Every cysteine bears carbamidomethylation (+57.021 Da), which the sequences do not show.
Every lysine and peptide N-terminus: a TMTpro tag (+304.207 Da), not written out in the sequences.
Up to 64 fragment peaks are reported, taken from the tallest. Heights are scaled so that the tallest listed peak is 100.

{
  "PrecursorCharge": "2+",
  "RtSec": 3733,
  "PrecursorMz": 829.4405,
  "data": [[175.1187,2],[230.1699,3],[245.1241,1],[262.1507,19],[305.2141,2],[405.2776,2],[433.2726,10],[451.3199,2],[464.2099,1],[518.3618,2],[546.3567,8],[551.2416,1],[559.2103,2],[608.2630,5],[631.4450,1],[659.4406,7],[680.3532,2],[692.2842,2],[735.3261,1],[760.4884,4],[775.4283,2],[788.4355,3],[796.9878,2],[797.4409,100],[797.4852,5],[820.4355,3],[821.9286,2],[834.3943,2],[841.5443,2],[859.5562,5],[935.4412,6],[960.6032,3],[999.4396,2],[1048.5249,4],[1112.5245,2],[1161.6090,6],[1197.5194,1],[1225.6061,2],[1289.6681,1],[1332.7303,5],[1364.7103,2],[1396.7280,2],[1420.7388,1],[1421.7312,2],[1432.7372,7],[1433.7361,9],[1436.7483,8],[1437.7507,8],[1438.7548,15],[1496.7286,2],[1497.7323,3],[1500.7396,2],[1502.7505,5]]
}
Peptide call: QLITVTM[+15.9949]SSDSR
Certainty: secure, 99%
Formula: C62[13C]7H121N17[15N]2O25S | Calculated monoisotopic mass: 1656.8677 Da | Bond coverage: 10 of 11 | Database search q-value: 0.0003 | Taxon: Homo sapiens | Residues the ladder does not order: S9-D10
Identified fragments:
175.1187: y1
245.1241: y2-NH3
262.1507: y2
305.2141: whole tag
405.2776: a1
433.2726: b1
464.2099: y4
518.3618: a2
546.3567: b2
551.2416: y5
631.4450: a3
659.4406: b3
735.3261: y7-CH4SO
760.4884: b4
797.4409: precursor-CH4SO++
820.4355: precursor-H2O++
834.3943: y8-CH4SO
841.5443: b5-H2O
859.5562: b5
935.4412: y9-CH4SO
960.6032: b6
999.4396: y9
1048.5249: y10-CH4SO
1112.5245: y10
1161.6090: y11-CH4SO
1225.6061: y11
1332.7303: b10-CH4SO
1396.7280: b10

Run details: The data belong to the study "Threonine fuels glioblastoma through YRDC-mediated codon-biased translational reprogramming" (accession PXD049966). The sample derives from Homo sapiens. Recorded for this sample: strain: GSC456; material: glioblastoma stem cells; health: glioblastoma; fraction: 04. Digestion enzyme: trypsin. Measured on Orbitrap Fusion Lumos (HCD).